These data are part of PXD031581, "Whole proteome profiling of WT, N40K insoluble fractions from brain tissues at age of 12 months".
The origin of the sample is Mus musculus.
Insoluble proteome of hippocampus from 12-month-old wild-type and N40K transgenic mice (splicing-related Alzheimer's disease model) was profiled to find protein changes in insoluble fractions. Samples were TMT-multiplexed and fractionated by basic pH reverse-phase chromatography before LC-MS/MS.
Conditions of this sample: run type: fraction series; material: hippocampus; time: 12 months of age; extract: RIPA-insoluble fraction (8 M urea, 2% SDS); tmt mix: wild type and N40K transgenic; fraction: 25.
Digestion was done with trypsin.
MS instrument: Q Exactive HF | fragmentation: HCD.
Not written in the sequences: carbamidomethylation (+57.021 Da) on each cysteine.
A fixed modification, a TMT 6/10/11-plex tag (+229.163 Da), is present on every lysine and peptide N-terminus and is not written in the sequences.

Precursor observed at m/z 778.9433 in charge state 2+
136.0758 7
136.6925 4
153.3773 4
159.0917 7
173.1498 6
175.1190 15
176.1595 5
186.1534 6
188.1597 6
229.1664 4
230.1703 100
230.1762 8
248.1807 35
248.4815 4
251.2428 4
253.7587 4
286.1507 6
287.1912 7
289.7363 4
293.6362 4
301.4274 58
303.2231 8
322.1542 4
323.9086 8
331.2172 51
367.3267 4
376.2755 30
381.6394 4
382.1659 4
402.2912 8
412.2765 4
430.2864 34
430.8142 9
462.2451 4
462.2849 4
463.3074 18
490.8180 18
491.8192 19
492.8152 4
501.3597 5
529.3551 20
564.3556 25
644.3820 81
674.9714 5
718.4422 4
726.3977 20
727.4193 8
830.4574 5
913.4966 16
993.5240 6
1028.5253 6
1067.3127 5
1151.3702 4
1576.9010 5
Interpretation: TVVDWYTSK
Match probability: 99%
Mods: only the fixed ones
Calculated monoisotopic mass: 1555.8652 Da
Explained intensity: 59%
Backbone bonds with an ion: 8 of 8
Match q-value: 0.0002
Protein: Sacsin (Sacs, Q9JLC8)
Position in protein: 1232-1240
Peak labels: 136.0758 is Y immonium, 159.0917 is W immonium, 230.1703 is cleaved tag, 303.2231 is a1, 331.2172 is b1, 376.2755 is y1, 402.2912 is a2, 412.2765 is b2-H2O, 430.2864 is b2, 463.3074 is y2, 501.3597 is a3, 529.3551 is b3, 564.3556 is y3, 644.3820 is b4, 727.4193 is y4, 830.4574 is b5, 913.4966 is y5, 993.5240 is b6, 1028.5253 is y6